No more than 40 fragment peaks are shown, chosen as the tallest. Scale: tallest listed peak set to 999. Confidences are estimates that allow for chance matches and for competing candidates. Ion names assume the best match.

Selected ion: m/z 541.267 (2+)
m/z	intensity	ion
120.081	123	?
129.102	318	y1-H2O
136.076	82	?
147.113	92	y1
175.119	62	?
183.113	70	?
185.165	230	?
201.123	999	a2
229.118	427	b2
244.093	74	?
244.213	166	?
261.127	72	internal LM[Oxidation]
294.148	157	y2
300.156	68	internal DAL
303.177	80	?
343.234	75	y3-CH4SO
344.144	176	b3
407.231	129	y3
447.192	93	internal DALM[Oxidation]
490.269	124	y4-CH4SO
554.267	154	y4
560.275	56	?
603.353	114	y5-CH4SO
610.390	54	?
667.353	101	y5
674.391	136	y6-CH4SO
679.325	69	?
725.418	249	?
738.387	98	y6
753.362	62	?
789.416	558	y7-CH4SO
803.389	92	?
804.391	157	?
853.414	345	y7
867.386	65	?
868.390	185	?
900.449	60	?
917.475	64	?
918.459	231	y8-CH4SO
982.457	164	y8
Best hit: VEDALM[Oxidation]LM[Oxidation]K
How sure: confident, 99%
Calculated mass: 1080.5195 Da
Explained intensity: 70%
Cleavages seen: 8 of 8
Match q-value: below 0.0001
Residues whose order the peaks leave open: none

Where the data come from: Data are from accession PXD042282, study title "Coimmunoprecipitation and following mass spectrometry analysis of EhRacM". The sample was prepared from Entamoeba histolytica HM-1:IMSS. Conditions of this sample: strain: HM-1:IMSS; material: trophozoites; genotype: HA-EhRacM overexpression; treatment: DSP crosslinking; medium: BIS medium; extract: anti-HA co-immunoprecipitation eluate. Digestion: trypsin. Which instrument? Orbitrap Fusion Lumos.